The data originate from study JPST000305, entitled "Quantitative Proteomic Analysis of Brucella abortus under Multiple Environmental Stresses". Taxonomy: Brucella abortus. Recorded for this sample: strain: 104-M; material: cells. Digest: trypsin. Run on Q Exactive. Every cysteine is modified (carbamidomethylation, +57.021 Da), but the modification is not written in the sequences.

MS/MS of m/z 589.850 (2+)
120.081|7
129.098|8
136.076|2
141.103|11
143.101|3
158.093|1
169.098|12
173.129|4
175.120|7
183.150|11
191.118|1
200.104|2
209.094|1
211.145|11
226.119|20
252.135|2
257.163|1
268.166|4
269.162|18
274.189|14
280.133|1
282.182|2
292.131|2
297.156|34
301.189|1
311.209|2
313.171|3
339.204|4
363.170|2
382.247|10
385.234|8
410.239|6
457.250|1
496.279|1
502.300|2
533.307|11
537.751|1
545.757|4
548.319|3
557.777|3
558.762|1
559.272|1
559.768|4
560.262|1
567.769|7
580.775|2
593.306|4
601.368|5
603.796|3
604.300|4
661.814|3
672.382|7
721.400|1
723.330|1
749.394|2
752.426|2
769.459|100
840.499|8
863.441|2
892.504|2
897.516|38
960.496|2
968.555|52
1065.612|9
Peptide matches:
1. LPAGAPAVVEVR, probability 0.99
Modified residues: none; Intensity explained: 77%; Backbone bonds with an ion: 9 of 11; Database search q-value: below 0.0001
Marked peaks:
* 141.103 = int. PA-CO
* 158.093 = y1-NH3+
* 169.098 = int. PA
* 175.120 = y1+
* 183.150 = a2+
* 200.104 = int. AGA
* 211.145 = b2+
* 226.119 = int. PAG
* 257.163 = y2-NH3+
* 268.166 = int. PAV
* 274.189 = y2+
* 282.182 = b3+
* 297.156 = int. PAGA
* 311.209 = a4+
* 339.204 = b4+
* 382.247 = a5+
* 385.234 = y7++
* 410.239 = b5+
* 496.279 = int. PAVVE
* 502.300 = y4+
* 533.307 = y11++
* 601.368 = y5+
* 752.426 = y7-NH3+
* 769.459 = y7+
* 840.499 = y8+
* 897.516 = y9+
* 968.555 = y10+
* 1065.612 = y11+